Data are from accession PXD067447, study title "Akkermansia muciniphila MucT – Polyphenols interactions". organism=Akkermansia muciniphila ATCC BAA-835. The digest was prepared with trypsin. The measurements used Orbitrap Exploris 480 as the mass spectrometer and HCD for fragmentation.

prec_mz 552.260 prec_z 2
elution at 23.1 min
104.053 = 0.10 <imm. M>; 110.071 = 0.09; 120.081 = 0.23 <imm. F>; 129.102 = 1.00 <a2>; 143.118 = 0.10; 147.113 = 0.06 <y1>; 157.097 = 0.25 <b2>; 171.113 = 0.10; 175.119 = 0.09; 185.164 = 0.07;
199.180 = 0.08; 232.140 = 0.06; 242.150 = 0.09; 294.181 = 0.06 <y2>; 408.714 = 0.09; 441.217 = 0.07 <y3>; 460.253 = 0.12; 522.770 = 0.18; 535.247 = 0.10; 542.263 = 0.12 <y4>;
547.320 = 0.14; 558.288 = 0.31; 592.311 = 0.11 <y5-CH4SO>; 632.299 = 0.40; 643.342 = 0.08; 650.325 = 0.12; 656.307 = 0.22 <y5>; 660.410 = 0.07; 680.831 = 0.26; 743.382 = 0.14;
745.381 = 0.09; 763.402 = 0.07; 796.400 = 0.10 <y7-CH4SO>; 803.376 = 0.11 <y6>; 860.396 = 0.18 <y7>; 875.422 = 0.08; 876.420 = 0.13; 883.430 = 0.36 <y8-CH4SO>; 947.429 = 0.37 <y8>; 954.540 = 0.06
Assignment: GVSGFNTM[+15.9949]FK - 0.90
PTMs: oxidation on M8
Theoretical neutral mass: 1102.5117 Da
Bonds covered: 8 of 9
Protein: Enoyl-[acyl-carrier-protein] reductase [NADH] (Amuc_1642, B2UM18)
Residues: 203-212
Organism: Akkermansia muciniphila
Observed mass: 1102.505 Da